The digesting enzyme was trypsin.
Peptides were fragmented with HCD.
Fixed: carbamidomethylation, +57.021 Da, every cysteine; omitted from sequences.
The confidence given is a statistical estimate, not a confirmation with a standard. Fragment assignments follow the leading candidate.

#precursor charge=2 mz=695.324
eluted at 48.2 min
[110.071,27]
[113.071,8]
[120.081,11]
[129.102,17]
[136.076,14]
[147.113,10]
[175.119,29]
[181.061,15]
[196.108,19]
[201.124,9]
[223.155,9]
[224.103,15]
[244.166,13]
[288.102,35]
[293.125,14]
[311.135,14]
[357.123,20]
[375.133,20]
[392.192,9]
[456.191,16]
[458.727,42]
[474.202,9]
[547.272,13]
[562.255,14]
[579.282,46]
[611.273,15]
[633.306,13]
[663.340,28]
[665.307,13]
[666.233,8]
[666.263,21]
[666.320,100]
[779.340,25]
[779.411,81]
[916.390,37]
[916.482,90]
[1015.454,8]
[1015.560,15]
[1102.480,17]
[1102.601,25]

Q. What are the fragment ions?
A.
110.071: immonium H
120.081: immonium F
175.119: y1
288.102: b2
357.123: b3-H2O
375.133: b3
456.191: b4-H2O
458.727: y7++
474.202: b4

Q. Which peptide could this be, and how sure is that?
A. (+42.01)-NMSVHLSPCFR (0.99)

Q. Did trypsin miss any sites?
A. Zero missed sites.

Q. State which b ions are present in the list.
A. b2, b3 and b4.